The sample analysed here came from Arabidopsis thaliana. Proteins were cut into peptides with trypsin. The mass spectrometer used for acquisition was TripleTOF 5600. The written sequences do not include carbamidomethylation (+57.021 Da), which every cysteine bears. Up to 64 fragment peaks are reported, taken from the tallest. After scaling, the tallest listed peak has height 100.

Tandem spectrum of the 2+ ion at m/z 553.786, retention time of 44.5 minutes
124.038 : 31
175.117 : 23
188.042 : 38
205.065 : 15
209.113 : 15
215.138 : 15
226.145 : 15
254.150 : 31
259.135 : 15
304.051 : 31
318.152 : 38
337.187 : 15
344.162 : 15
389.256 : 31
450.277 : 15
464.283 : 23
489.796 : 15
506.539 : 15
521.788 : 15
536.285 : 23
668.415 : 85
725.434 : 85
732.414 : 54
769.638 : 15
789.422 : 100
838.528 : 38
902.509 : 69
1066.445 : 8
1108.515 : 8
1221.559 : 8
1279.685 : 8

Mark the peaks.
175.117 -> y1+ +R, 389.256 -> y3+ +IT, 536.285 -> y4+ +M[Oxidation], 732.414 -> y6+ +PV, 789.422 -> y7+ +G, 902.509 -> y8+ +I, 205.065 -> b2+ +GM[Oxidation], 318.152 -> b3+ +I, 668.415 -> y6-CH4SO+, 725.434 -> y7-CH4SO+, 254.150 -> b3-CH4SO+, 521.788 -> prec-CH4SO++, 344.162 -> int(PVM[Oxidation])

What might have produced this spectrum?
GM[Oxidation]IGPVM[Oxidation]ITR
Estimated probability: 0.99
Runners-up: none found

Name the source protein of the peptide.
Myrosinase 1 (TGG1, P37702), residues 269 to 278; it is shared, with other genes numbering 3.